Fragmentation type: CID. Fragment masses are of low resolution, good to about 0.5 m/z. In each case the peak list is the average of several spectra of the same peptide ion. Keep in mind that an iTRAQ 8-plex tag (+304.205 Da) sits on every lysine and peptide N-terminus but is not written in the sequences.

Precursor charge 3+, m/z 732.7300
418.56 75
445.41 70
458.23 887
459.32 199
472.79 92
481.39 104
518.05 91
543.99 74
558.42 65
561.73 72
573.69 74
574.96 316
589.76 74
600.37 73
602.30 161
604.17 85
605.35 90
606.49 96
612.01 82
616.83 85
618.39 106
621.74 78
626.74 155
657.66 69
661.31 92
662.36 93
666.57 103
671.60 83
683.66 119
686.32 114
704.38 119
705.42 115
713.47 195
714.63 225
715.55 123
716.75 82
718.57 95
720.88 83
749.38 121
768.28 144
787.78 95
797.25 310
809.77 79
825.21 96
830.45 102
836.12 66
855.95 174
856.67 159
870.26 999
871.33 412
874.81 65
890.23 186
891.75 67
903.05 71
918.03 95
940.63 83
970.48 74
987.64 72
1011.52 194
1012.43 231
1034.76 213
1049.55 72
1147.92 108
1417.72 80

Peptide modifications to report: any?
No.

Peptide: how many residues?
Length: 17 residues.

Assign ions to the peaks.
m/z 458.23: y3 +PWR
m/z 605.35: y4 +F
m/z 662.36: y5 +G
m/z 749.38: y6 +S
m/z 1049.55: y9 +GDQ
m/z 797.25: y14²⁺
m/z 918.03: y16²⁺ +EL
m/z 661.31: b4
m/z 1034.76: b7 +IFL
m/z 1147.92: b8 +I
m/z 870.26: b14²⁺
m/z 1011.52: b16²⁺ +PW
m/z 768.28: b12²⁺ or y13²⁺
m/z 459.32: y3+i

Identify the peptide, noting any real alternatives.
GELGIFLIGDQSGFPWR
Match probability: 0.99

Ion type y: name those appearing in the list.
y3, y4, y5, y6, y9, y14 and y16.

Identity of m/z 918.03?
The peak at m/z 918.03 is the ion y16²⁺, which here means the last 16 residues (ELGIFLIGDQSGFPWR), charge 2+.

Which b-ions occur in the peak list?
b4, b7, b8, b14 and b16.

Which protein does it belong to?
NAD(P)H-quinone oxidoreductase subunit H, chloroplastic (ndhH, P56753), residues 335 to 351.